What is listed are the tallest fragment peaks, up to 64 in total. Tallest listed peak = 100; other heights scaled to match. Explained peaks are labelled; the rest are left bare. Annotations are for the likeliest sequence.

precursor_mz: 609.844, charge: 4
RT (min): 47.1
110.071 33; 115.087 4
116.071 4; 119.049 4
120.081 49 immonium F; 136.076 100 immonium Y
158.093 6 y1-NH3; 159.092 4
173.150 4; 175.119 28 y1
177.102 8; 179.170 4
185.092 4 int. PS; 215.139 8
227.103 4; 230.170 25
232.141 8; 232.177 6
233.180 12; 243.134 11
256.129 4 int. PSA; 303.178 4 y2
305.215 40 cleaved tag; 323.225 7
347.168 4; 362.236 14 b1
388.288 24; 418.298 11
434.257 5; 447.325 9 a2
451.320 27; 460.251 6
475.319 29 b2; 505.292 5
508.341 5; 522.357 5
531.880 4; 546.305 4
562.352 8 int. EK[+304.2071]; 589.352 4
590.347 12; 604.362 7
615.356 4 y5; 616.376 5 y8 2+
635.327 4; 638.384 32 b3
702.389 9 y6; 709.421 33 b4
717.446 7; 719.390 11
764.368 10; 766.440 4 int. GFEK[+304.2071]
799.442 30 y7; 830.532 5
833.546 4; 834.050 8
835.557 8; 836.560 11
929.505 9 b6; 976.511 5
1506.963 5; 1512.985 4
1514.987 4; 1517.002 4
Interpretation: [+304.2071]-GIYAYGFEK[+304.2071]PSAIQQR (high)
Molecular formula: C100[13C]14H176N24[15N]4O30
Backbone bonds with an ion: 11 of 15
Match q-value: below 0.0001
Order not fixed by the main ion series: Y5-G6, F7-E8, A12-Q14

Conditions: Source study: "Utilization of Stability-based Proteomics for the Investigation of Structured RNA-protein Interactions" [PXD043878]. The specimen is from Homo sapiens. Sample details: strain: LNCaP; material: nuclear lysate. Enzymatic digestion was performed using trypsin. Peptides were fragmented with HCD and the spectra were recorded on Orbitrap Exploris 480.